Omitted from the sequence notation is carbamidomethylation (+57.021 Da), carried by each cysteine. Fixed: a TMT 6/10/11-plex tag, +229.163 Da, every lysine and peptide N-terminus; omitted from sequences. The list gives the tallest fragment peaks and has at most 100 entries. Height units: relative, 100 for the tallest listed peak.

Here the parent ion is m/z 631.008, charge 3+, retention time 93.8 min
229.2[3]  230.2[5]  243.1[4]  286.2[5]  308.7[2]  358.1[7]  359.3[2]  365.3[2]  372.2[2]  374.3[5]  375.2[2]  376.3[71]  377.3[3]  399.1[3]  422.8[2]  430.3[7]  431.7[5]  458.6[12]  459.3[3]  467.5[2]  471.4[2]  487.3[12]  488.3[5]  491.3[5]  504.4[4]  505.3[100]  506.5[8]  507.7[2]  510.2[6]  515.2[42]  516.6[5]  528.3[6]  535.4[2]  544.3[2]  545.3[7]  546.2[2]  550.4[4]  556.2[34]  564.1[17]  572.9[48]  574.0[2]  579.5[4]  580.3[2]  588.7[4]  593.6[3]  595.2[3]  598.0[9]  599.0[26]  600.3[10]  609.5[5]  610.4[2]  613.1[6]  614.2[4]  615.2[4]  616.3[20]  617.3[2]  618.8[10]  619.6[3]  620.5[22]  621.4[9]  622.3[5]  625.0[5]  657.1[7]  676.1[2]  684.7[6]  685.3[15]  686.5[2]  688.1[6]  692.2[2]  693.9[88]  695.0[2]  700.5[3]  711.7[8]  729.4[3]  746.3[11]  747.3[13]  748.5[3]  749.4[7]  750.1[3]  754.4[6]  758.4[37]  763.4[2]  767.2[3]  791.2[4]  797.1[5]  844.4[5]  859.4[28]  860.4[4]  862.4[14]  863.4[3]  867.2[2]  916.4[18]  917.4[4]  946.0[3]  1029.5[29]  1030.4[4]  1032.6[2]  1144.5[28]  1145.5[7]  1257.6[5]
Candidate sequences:
1) EGESNLGLDLEEK (99%)
Elemental formula: C75[13C]8H137N17[15N]2O30
Calculated mass: 1889.9988 Da
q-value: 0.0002
Measured neutral mass: 1890.002 Da
Marked peaks:
| m/z | ion |
|---|---|
| 376.3 | y1 |
| 505.3 | y2 |
| 747.3 | y4 |
| 862.4 | y5 |
| 1032.6 | y7 |
| 545.3 | b3 |
| 746.3 | b5 |
| 859.4 | b6 |
| 916.4 | b7 |
| 458.6 | b7 2+ |
| 1029.5 | b8 |
| 515.2 | b8 2+ |
| 1144.5 | b9 |
| 572.9 | b9 2+ |
| 1257.6 | b10 |
| 693.9 | b11 2+ |
| 758.4 | b12 2+ |
| 487.3 | y2-H2O |
| 616.3 | y3-H2O |
| 844.4 | y5-H2O |
| 620.5 | b10-H2O 2+ |
| 377.3 | y1 M+1 |
| 506.5 | y2 M+1 |
| 546.2 | b3 M+1 |
| 748.5 | y4 M+1 |
| 860.4 | b6 M+1 |
| 863.4 | y5 M+1 |
| 917.4 | b7 M+1 |
| 1030.4 | b8 M+1 |
| 1145.5 | b9 M+1 |

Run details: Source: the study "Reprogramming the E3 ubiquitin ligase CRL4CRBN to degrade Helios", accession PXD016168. The material is from Homo sapiens. enzyme=trypsin. Instrument = Orbitrap Fusion Lumos; fragmentation = CID. Fragments were measured at unit resolution, so match them within 0.5 m/z.